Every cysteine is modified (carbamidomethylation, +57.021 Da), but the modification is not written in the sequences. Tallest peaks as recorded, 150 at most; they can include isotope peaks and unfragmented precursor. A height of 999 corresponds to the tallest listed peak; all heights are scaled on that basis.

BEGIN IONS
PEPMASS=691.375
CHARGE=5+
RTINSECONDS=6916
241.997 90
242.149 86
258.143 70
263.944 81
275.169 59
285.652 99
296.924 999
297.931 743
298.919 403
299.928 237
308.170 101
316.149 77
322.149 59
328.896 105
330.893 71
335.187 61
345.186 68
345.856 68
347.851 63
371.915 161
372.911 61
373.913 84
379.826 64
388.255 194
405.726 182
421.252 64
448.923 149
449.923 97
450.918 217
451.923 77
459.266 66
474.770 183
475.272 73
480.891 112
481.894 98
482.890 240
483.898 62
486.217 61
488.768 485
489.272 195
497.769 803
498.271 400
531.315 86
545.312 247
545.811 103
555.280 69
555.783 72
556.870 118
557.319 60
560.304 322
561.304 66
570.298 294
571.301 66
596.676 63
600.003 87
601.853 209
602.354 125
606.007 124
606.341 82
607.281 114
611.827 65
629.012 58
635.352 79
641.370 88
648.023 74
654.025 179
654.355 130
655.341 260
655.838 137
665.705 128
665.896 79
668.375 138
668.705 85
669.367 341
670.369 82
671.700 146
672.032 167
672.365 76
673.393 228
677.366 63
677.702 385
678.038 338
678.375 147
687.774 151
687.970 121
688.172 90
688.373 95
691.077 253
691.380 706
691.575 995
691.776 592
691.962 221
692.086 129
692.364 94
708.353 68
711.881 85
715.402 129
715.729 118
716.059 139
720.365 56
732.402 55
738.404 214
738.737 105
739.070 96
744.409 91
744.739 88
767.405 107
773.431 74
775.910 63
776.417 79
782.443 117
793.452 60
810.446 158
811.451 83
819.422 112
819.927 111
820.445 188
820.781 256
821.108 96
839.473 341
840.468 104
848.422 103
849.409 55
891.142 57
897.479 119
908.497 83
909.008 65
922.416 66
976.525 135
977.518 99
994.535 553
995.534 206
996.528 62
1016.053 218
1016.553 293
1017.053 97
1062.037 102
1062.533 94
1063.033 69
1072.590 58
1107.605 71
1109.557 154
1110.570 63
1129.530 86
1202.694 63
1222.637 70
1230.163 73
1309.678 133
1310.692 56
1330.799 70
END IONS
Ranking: {"RTSPQVLGHILKPGTTESGALSLDPSHIGDLQK": "almost certain, 99%"}
Mods: none
Molecular formula: C150H250N44O49
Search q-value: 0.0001
Organism: Mus musculus
Neutral mass: 3451.839 Da
Order not shown by the fragments: R1-S3, P4-Q5, P13-T15, T16-E17, G29-D30, Q32-K33
Identified fragments:
242.149,LQ internal
258.143,y2-NH3
275.169,y2
285.652,b5²⁺
308.170,LGH internal
316.149,SLD internal
322.149,PSH internal
335.187,b6²⁺
345.186,b3
388.255,y3
405.726,y7²⁺
421.252,LGHI internal
486.217,PGTTE internal
488.768,b9²⁺
489.272,b9²⁺ isotope
497.769,y9²⁺
498.271,y9²⁺ isotope
545.312,b10²⁺
545.811,b10²⁺ isotope
555.280,y10²⁺
555.783,y10²⁺ isotope
560.304,y5
561.304,y5 isotope
570.298,b5
571.301,b5 isotope
601.853,b11²⁺
602.354,b11²⁺ isotope
606.007,b17³⁺
606.341,b17³⁺ isotope
607.281,PSHIGD internal
611.827,y11²⁺
641.370,a6
654.025,b19³⁺
654.355,b19³⁺ isotope
655.341,y12²⁺
655.838,y12²⁺ isotope
665.896,b12²⁺
669.367,b6
670.369,b6 isotope
673.393,y6
677.702,b20³⁺
678.038,b20³⁺ isotope
678.375,b20³⁺ 2nd isotope
687.774,prec-H2O⁵⁺
687.970,prec-NH3⁵⁺
688.172,prec-NH3⁵⁺ isotope
688.373,prec-NH3⁵⁺ 2nd isotope
708.353,y21³⁺
711.881,y13²⁺
715.402,b21³⁺
738.404,y14-H2O²⁺
744.409,b22³⁺
744.739,b22³⁺ isotope
767.405,y15-NH3²⁺
775.910,y15²⁺
776.417,y15²⁺ isotope
782.443,b7
793.452,b15²⁺
810.446,y7
811.451,y7 isotope
819.422,y16²⁺
819.927,y16²⁺ isotope
820.445,b24³⁺
820.781,b24³⁺ isotope
821.108,b24³⁺ 2nd isotope
839.473,b8
891.142,y26³⁺
897.479,y8
908.497,b17²⁺
976.525,b9
994.535,y9
995.534,y9 isotope
1016.053,b20²⁺
1016.553,b20²⁺ isotope
1017.053,b20²⁺ 2nd isotope
1062.037,y21²⁺
1062.533,y21²⁺ isotope
1063.033,y21²⁺ 2nd isotope
1072.590,b21²⁺
1107.605,b22-NH3²⁺
1109.557,y10
1110.570,y10 isotope
1202.694,b11
1222.637,y11
1230.163,b24²⁺
1309.678,y12
1310.692,y12 isotope
1330.799,b12

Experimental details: The biological material was derived from Mus musculus. The sample: material: embryonic stem cells; genotype: Usp7 knockout; treatment: anti-USP7 immunoprecipitation; extract: USP7 immunoprecipitate. The peptides come from proteins digested with trypsin. MS/MS acquired on Q Exactive Plus.